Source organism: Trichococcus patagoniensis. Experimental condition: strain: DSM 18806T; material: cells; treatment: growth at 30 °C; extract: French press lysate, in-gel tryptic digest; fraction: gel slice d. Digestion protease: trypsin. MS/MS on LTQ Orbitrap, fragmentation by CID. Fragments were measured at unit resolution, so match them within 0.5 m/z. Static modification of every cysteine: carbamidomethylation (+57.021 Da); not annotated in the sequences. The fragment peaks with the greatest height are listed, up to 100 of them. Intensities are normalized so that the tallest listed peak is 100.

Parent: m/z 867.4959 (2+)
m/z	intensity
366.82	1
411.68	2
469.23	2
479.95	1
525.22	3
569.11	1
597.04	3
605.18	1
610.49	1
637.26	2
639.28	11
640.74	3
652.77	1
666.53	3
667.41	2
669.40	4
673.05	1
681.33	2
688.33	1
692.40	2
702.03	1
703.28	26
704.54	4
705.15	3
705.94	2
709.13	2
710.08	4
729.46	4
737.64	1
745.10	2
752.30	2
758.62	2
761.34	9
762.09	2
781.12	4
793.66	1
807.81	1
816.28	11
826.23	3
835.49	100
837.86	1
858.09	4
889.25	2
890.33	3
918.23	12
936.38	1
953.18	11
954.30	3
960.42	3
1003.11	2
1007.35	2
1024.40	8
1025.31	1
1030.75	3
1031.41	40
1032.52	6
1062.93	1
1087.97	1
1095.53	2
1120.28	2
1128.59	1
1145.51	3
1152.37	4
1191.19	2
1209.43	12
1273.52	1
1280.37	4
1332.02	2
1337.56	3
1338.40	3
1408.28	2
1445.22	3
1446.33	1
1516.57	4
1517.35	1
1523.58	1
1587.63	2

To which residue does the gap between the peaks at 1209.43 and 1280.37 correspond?
Gap: 70.94 | Match: alanine (A) | Residue mass: 71.04

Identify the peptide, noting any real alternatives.
VIIAGAGGAAHLPGM(+15.99)IAAK
ID confidence: confident, 99%
Runners-up: none close

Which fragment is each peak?
703.28 [y7]; 816.28 [y8]; 953.18 [y9]; 1024.40 [y10]; 1095.53 [y11]; 1152.37 [y12]; 1209.43 [y13]; 1280.37 [y14]; 640.74 [y14^2]; 1337.56 [y15]; 669.40 [y15^2]; 761.34 [y17^2]; 525.22 [b6]; 639.28 [b8]; 710.08 [b9]; 781.12 [b10]; 918.23 [b11]; 1031.41 [b12]; 1516.57 [b17]; 890.33 [a11]; 954.30 [y9 isotope]; 1025.31 [y10 isotope]; 1032.52 [b12 isotope]; 1338.40 [y15 isotope]